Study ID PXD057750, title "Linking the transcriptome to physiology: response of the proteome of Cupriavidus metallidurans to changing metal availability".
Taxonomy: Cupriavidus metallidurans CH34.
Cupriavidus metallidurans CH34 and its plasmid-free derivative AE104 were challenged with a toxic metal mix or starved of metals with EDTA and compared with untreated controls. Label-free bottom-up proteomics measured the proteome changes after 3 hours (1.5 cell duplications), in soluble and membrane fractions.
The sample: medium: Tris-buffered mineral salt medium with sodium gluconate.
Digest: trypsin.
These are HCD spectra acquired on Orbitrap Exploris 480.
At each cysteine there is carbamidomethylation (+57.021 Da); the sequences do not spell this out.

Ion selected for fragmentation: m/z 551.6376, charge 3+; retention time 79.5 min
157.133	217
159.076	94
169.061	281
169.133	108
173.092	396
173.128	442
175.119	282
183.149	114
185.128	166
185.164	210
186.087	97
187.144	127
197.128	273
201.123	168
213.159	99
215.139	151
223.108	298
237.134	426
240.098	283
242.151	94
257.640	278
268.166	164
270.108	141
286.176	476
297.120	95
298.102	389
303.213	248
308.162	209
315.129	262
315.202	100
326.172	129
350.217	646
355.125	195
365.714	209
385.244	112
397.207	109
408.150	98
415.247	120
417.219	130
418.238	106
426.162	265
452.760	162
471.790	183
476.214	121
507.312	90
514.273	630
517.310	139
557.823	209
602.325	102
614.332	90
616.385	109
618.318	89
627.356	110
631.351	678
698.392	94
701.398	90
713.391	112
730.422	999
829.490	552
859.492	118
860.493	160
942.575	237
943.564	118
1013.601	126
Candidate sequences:
  (-18.01)-EGEQITALVVNVDRK | 75%
  anything else | 25%
Labelled peaks: 169.06 [b2]; 268.17 [int. ITA-H2O]; 270.11 [a3]; 286.18 [int. ITA]; 297.12 [int. GEQ-H2O]; 298.10 [b3]; 303.21 [y2]; 315.13 [int. GEQ]; 365.71 [y6²⁺]; 385.24 [int. TALV]; 408.15 [b4-H2O]; 415.25 [y7²⁺]; 418.24 [y3]; 426.16 [b4]; 471.79 [y8²⁺]; 507.31 [y9²⁺]; 517.31 [y4]; 557.82 [y10²⁺]; 614.33 [y5-NH3]; 631.35 [y5]; 713.39 [y6-NH3]; 730.42 [y6]; 829.49 [y7]; 942.58 [y8]; 1013.60 [y9]